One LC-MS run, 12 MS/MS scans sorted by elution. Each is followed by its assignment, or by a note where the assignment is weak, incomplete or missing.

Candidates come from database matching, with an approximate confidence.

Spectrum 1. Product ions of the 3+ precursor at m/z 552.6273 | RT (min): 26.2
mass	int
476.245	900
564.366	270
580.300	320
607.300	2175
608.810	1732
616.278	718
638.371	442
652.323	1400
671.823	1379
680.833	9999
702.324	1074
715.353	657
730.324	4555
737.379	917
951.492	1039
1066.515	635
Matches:
1) ILSYLDPSEPKHEK 90%
Modified residues: none | Formula: C75H118N18O24 | Precursor mass error: +2.1 ppm | Bonds covered: 5 of 13 | Order taken from the database: Y4-L5, P7-E9, P10-K14
Peaks accounted for: 638.371 y5 | 951.492 y8 +PSE | 476.245 y8++ | 1066.515 y9 +D | 671.823 y11++ +YL | 715.353 y12++ +S

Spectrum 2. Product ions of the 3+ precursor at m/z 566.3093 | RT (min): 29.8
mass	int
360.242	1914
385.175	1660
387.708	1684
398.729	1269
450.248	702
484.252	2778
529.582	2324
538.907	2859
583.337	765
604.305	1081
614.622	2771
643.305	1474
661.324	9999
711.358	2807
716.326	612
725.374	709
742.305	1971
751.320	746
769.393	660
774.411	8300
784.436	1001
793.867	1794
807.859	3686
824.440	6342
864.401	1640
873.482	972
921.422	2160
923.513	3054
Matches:
1) VNHVGFGLVLGEDGKR 90%
Modified residues: none | Formula: C75H121N23O22 | Precursor mass error: +0.2 ppm | Bonds covered: 6 of 15 | Order taken from the database: V1-V4, G5-G7, E12-R16
Peaks accounted for: 604.305 y5 | 661.324 y6 +G | 774.411 y7 +L | 387.708 y7++ | 873.482 y8 +V | 450.248 b4 | 711.358 b7 +GFG | 824.440 b8 +L | 923.513 b9 +V

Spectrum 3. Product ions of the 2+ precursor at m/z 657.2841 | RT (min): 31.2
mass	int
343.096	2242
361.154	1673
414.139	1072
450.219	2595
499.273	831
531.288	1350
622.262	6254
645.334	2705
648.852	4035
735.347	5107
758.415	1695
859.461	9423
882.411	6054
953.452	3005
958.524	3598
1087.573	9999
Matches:
1) EAC[+57.0215]AFLGDGMSR 90%
Modified residues: carbamidomethylation on C3 | Formula: C53H84N16O19S2 | Precursor mass error: -0.3 ppm | Bonds covered: 5 of 11 | Order taken from the database: E1-C3, G7-D8, G9-R12
Peaks accounted for: 450.219 y4 | 622.262 y6 +GD | 735.347 y7 +L | 882.411 y8 +F | 953.452 y9 +A | 414.139 b4-H2O
Probable second peptide in the scan: QVEVTINGIGER (2+, m/z 657.86): 531.288 y5 | 645.334 y6 | 758.415 y7 | 859.461 y8 | 1087.573 y10

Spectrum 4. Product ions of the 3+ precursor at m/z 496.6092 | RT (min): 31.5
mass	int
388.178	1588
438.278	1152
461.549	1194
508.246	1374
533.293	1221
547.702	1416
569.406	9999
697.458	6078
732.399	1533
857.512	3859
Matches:
1) EYIQEQGAPIVIK 60%
Peaks accounted for: 569.406 y5 | 697.458 y7 +GA | 533.293 y10-NH3++

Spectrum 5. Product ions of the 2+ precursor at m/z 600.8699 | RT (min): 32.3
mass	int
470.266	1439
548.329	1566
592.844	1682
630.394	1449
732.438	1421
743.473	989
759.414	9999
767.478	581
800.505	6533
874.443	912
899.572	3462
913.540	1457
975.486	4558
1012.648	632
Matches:
1) TSLVGIVKDIR 99%
Modified residues: none | Formula: C53H97N15O16 | Precursor mass error: +1.2 ppm | Bonds covered: 6 of 10 | Order taken from the database: T1-S2, V7-D9, I10-R11
Peaks accounted for: 630.394 y5 | 743.473 y6 +I | 800.505 y7 +G | 899.572 y8 +V | 1012.648 y9 +L | 913.540 b9

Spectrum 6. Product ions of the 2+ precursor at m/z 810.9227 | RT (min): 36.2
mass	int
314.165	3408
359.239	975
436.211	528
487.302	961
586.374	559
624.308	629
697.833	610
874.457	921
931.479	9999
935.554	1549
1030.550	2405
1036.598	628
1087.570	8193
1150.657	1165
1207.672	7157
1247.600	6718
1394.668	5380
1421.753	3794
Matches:
1) LLFC[+57.0215]GVGC[+57.0215]QVQALR 99%
Modified residues: carbamidomethylation on C4 and carbamidomethylation on C8 | Formula: C70H117N21O19S2 | Precursor mass error: +2.0 ppm | Bonds covered: 9 of 13 | Order taken from the database: C8-Q9, A12-R14
Peaks accounted for: 359.239 y3 +ALR | 487.302 y4 +Q | 586.374 y5 +V | 874.457 y7 +C[+57.0215]Q | 931.479 y8 +G | 1030.550 y9 +V | 1087.570 y10 +G | 1247.600 y11 +C[+57.0215] | 624.308 y11++ | 1394.668 y12 +F | 697.833 y12++

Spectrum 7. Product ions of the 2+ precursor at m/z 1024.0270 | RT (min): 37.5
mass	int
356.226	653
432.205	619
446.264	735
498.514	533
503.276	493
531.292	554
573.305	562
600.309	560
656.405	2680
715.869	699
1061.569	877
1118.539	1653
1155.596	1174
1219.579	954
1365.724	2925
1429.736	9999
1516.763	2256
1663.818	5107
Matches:
1) GVGAVFSPITGEM[+15.9949]EPIEIGK 90%
Modified residues: oxidation on M13 | Formula: C91H147N21O30S | Precursor mass error: +2.5 ppm | Bonds covered: 7 of 19 | Order taken from the database: G1-V5, P8-I9, G11-E14, P15-I16, E17-K20
Peaks accounted for: 446.264 y4 | 656.405 y6 +PI | 1118.539 y10 | 1219.579 y11 +T | 1429.736 y13 +PI | 1516.763 y14 +S | 1663.818 y15 +F | 531.292 b6 | 1155.596 y11-CH4SO | 1365.724 y13-CH4SO | 600.309 b7-H2O

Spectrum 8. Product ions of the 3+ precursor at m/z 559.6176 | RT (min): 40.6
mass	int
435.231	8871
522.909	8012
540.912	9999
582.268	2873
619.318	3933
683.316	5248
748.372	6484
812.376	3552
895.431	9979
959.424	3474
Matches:
1) ISAVSIFFETM[+15.9949]PYR 90%
Modified residues: oxidation on M11 | Formula: C78H117N17O22S | Precursor mass error: +1.8 ppm | Bonds covered: 4 of 13 | Order taken from the database: I1-F7, F8-E9, P12-R14
Peaks accounted for: 435.231 y3 +PYR | 582.268 y4 +M[+15.9949] | 683.316 y5 +T | 959.424 y7 +FE | 619.318 y5-CH4SO | 895.431 y7-CH4SO

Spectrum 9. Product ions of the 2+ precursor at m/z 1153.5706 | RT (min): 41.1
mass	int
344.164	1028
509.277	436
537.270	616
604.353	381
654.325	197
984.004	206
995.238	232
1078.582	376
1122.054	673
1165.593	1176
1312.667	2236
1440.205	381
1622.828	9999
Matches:
1) [-17.0265]-QTGAPVM[+15.9949]PNVFSGFNGVTASVAR 90%
Modified residues: cyclisation to pyroglutamate on the N-terminus and oxidation on M7 | Formula: C101H156N28O32S | Precursor mass error: +4.6 ppm | Bonds covered: 6 of 22 | Order taken from the database: Q1-V6, P8-V10, G13-V17, T18-R23
Peaks accounted for: 604.353 y6 | 1078.582 y11 | 1165.593 y12 +S | 1312.667 y13 +F | 1622.828 y16 +PNV | 537.270 b6 | 509.277 a6 | 344.164 int. PVM[+15.9949]

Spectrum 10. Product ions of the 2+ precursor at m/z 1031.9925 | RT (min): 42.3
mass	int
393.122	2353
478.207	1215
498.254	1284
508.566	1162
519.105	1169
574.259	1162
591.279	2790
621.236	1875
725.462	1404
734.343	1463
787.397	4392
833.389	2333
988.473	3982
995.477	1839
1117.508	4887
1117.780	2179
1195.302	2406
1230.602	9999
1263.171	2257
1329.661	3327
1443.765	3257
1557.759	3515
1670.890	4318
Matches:
1) MNM[+15.9949]LDLVLEGGSPVGTDNGK 50%
2) M[+15.9949]NMLDLVLEGGSPVGTDNGK 40%
Peaks accounted for for the first candidate: 591.279 y6 | 787.397 y8 +PV | 988.473 y11 +GGS | 1117.508 y12 +E | 1230.602 y13 +L | 1329.661 y14 +V | 1557.759 y16 +DL | 1670.890 y17 +L | 393.122 b3 +MNM[+15.9949] | 621.236 b5 +LD | 833.389 b7 +LV

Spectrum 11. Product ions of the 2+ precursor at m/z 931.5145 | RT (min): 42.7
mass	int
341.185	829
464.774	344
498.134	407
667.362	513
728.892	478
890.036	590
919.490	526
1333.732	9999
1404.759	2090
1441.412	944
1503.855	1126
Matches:
1) SLSAVAPFGIANEIAVFR 60%
Peaks accounted for: 919.490 y8 | 1333.732 y12 | 667.362 y12++ | 1404.759 y13 +A | 1503.855 y14 +V | 341.185 b4-H2O

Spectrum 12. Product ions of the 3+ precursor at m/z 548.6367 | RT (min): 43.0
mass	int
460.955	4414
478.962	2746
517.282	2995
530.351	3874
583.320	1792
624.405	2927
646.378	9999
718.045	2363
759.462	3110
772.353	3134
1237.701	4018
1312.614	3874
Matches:
1) M[+15.9949]LGPEIDLIVADITK 60%
Peaks accounted for: 646.378 y6 | 759.462 y7 +I | 772.353 b7

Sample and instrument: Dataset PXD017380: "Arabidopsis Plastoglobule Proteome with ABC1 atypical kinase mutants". The sample material stems from Arabidopsis thaliana. The sample: strain: Col-0; time: 2.5 weeks growth; medium: soil, 16 hour photoperiod. enzyme=trypsin. Spectra were acquired on Q Exactive.